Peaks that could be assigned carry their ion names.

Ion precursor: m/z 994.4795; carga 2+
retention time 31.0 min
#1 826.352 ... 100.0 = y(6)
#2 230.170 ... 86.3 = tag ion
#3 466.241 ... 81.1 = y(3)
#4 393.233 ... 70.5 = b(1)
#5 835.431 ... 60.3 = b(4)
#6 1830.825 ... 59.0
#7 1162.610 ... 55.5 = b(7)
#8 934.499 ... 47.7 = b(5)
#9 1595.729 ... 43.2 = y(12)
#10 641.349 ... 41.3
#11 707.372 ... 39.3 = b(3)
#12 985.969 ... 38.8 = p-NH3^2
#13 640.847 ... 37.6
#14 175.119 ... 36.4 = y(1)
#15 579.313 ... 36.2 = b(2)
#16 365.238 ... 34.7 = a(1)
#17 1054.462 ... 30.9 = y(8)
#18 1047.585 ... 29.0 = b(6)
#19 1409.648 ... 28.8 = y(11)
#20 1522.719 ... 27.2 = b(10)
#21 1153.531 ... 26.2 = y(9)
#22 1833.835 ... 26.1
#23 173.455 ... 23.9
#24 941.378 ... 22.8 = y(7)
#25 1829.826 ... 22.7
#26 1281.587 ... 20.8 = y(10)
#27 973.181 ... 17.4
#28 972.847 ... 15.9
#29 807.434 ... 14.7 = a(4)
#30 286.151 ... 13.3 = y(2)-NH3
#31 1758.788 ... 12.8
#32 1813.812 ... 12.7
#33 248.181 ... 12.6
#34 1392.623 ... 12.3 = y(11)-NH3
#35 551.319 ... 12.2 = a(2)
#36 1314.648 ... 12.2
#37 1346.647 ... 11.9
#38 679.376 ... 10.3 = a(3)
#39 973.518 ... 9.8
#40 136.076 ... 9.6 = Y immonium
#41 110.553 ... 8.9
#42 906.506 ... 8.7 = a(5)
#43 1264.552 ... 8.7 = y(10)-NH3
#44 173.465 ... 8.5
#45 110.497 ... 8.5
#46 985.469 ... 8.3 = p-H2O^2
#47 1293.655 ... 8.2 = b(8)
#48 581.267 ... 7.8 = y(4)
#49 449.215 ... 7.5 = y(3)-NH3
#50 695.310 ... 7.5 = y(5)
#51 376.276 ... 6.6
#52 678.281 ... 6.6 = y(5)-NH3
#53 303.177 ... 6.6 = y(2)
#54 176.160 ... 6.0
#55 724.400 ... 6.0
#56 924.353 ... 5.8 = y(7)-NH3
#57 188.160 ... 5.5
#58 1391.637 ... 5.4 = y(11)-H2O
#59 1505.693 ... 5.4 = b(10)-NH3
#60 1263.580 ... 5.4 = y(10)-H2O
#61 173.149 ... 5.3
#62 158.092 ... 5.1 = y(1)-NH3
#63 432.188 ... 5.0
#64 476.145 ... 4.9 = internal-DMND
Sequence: [TMT6plex]-YWQQVIDMNDYQR [confident, 99%]
Modifications: a TMT 6/10/11-plex tag on the N-terminus
Molecular formula: C86[13C]4H131N22[15N]O26S
Monoisotopic mass: 1986.9461 Da
Precursor error: -0.8 ppm
Backbone bonds with an ion: 12 of 12
Protein match: UDP-glucose 6-dehydrogenase (UGDH, O60701)
Position in protein: 299-311
Organism: Homo sapiens

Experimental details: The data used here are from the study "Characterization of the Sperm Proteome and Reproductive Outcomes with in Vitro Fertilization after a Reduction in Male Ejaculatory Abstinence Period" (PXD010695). Sample source (organism): Homo sapiens. Peptides were produced with trypsin as the protease. The peptide ions were fragmented by HCD; the mass spectrometer was Orbitrap Fusion.